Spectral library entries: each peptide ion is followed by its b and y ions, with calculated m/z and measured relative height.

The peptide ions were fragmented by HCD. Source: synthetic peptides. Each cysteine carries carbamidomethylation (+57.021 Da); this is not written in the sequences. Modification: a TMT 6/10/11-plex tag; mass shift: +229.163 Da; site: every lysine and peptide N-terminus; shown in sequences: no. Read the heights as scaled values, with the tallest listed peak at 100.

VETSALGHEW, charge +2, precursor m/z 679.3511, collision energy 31
1024.562, 8.0 [b(8)]
887.504, 100.0 [b(7)]
830.482, 29.0 [b(6)]
717.398, 31.0 [b(5)]
646.361, 9.0 [b(4)]
641.304, 2.0 [y(5)]
577.306, 53.0 [b(9)²⁺]
559.329, 3.0 [b(3)]
528.220, 6.0 [y(4)]
512.785, 39.0 [b(8)²⁺]
471.199, 9.0 [y(3)]
458.281, 2.0 [b(2)]
329.239, 3.0 [b(1)]
205.097, 5.0 [y(1)]

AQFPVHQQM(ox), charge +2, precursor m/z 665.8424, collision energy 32
1037.573, 12.0 [b(7)]
909.514, 44.0 [b(6)]
772.456, 100.0 [b(5)]
755.350, 6.0 [y(6)]
673.387, 14.0 [b(4)]
583.319, 34.0 [b(8)²⁺]
576.334, 46.0 [b(3)]
559.229, 14.0 [y(4)]
519.290, 58.0 [b(7)²⁺]
455.261, 34.0 [b(6)²⁺]
429.266, 18.0 [b(2)]
422.170, 5.0 [y(3)]
301.207, 6.0 [b(1)]
294.112, 7.0 [y(2)]
166.053, 11.0 [y(1)]

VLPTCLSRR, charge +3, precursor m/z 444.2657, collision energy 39
889.467, 4.0 [y(7)]
800.454, 4.0 [b(5)]
792.414, 2.0 [y(6)]
691.367, 3.0 [y(5)]
640.423, 11.0 [b(4)]
578.839, 7.0 [b(8)²⁺]
539.375, 1.0 [b(3)]
531.336, 5.0 [y(4)]
501.779, 22.0 [y(8)²⁺]
445.237, 27.0 [y(7)²⁺]
442.323, 100.0 [b(2)]
418.252, 7.0 [y(3)]
396.711, 1.0 [y(6)²⁺]
346.187, 4.0 [y(5)²⁺]
331.220, 2.0 [y(2)]
329.239, 47.0 [b(1)]
266.172, 5.0 [y(4)²⁺]
209.630, 2.0 [y(3)²⁺]
175.119, 41.0 [y(1)]